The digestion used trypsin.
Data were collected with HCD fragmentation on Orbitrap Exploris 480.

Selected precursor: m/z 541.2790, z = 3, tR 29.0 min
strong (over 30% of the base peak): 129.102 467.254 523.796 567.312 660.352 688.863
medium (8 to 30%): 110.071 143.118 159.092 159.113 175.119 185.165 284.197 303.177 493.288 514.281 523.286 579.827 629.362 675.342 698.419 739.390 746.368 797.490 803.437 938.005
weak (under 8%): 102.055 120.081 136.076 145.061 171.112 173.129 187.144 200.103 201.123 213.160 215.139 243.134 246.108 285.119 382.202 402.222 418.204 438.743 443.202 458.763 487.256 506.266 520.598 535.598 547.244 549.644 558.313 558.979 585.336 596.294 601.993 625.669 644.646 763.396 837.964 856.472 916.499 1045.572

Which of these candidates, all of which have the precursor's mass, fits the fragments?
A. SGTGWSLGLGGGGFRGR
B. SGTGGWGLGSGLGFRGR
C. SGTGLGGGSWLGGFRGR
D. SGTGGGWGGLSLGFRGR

Chosen: A (SGTGWSLGLGGGGFRGR).

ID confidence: 99%
Ion assignments: imm F (120.081); internal LG-CO (143.118); b2 (145.061); imm W (159.092); internal LG (171.112); internal SL-CO (173.129); y1 (175.119); internal SL (201.123); b3 (246.108); internal LGL (284.197); b4-H2O (285.119); y8++ (382.202); y9++ (438.743); y10++ (467.254); y11++ (523.796); parent-NH3+++ (535.598); y12++ (567.312); y13++ (660.352); y14++ (688.863); y15++ (739.390); y8-NH3 (746.368); y8 (763.396)